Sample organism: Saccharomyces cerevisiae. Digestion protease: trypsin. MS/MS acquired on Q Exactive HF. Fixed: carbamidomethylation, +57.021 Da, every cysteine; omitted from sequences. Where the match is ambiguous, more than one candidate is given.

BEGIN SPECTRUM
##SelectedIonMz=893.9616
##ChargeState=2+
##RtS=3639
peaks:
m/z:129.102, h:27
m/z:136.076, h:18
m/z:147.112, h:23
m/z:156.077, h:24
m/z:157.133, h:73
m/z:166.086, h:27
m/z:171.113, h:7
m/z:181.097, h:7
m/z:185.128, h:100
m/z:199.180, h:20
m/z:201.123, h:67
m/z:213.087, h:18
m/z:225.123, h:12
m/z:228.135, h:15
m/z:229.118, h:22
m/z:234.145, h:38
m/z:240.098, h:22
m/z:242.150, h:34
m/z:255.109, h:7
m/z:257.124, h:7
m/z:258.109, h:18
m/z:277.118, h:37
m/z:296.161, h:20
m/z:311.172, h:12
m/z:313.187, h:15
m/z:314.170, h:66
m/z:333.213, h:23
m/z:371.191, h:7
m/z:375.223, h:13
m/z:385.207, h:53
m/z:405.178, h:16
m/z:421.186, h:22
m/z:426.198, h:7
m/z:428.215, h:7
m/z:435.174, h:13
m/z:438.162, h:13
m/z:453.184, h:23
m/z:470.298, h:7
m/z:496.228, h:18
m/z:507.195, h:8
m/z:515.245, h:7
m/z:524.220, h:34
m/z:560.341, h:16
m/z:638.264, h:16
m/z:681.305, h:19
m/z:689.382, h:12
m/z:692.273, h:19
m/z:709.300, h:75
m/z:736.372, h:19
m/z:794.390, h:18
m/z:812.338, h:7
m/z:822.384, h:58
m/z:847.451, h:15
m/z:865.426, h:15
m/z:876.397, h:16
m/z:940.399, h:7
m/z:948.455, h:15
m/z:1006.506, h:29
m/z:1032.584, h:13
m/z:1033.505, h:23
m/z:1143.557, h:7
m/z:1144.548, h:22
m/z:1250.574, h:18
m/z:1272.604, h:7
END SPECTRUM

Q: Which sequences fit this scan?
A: ALEALQQGESAENIVSK
Confidence: firm, 99%
Could also be: none

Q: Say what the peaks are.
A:
129.10 y1-H2O
147.11 y1
157.13 a2
185.13 b2
234.15 y2
296.16 b3-H2O
313.19 ALQ internal
314.17 b3
333.21 y3
385.21 b4
428.22 AENI internal
560.34 y5
689.38 y6
847.45 y8
1033.51 y10
1143.56 y11-H2O
1144.55 y11-NH3
1272.60 y12-NH3

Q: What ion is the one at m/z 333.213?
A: m/z 333.213 is assigned as y3, that is, the last 3 residues (VSK), charge 1+.

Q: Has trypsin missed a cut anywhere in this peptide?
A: Count: 0.